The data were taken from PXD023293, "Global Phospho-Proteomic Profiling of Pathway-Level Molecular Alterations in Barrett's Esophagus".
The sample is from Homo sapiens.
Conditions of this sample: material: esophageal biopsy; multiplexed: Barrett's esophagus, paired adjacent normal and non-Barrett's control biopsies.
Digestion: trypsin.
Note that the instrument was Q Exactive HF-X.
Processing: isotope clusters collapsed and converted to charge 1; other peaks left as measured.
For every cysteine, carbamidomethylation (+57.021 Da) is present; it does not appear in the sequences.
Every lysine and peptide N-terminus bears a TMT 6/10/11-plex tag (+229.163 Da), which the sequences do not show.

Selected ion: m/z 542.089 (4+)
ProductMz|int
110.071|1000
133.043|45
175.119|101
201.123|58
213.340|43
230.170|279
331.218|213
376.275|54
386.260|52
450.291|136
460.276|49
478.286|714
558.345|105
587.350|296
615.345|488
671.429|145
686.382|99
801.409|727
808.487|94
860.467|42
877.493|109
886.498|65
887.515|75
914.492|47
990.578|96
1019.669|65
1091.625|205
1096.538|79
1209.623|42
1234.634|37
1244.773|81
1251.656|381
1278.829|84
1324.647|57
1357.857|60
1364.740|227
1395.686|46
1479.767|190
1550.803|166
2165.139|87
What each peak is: 376.275 -> y1 +K; 887.515 -> y6; 1244.773 -> y7 +K; 1357.857 -> y8 +L; 558.345 -> b4; 671.429 -> b5 +L; 808.487 -> b6 +H; 1278.829 -> b8 +LK; 110.071 -> Imm-H; 230.170 -> whole tag
Shortlist:
* GIGTLHLKPTANQK	0.90
Molecular formula: C89[13C]12H172N23[15N]3O25; Bond coverage: 6 of 13; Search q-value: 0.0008; Measured neutral mass: 2164.327 Da